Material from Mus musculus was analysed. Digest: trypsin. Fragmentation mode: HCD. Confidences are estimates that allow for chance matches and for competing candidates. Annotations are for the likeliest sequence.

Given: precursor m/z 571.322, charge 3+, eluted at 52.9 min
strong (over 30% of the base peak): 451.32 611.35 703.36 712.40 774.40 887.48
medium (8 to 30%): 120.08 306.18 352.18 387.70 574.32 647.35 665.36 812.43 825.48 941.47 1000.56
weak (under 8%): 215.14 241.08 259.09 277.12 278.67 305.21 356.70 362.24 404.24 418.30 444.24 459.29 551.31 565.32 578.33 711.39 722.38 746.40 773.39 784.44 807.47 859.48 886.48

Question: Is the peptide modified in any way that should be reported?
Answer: Yes. Modification list: a TMTpro tag on the N-terminus, carbamidomethylation on C9 and a TMTpro tag on K10.

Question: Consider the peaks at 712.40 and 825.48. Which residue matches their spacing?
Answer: The spacing of 113.08 matches leucine or isoleucine (L/I), whose residue mass is 113.08.

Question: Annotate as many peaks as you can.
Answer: 215.14 (int. LT) | 305.21 (whole tag) | 306.18 (y2++) | 356.70 (y3++) | 362.24 (b1) | 404.24 (y4-H2O++) | 451.32 (y1) | 459.29 (b2) | 565.32 (prec-H2O+++) | 574.32 (b3) | 611.35 (y2) | 703.36 (b4) | 712.40 (y3) | 746.40 (a5) | 774.40 (b5) | 807.47 (y4-H2O) | 825.48 (y4) | 859.48 (a6) | 887.48 (b6) | 1000.56 (b7)

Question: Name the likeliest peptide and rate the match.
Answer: [TMTpro]-GPDEALLTC[Carbamidomethyl]K[TMTpro]
Match probability: 99%
Also possible: none

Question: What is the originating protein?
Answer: Tetratricopeptide repeat protein 7B (Ttc7b, E9Q6P5), residues 598 to 607.

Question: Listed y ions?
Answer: y1, y2, y3 and y4.

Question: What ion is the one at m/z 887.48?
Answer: The peak at m/z 887.48 is assigned to b6, which represents the first 6 residues (GPDEAL), charge 1+.

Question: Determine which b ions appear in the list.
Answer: b1, b2, b3, b4, b5, b6 and b7.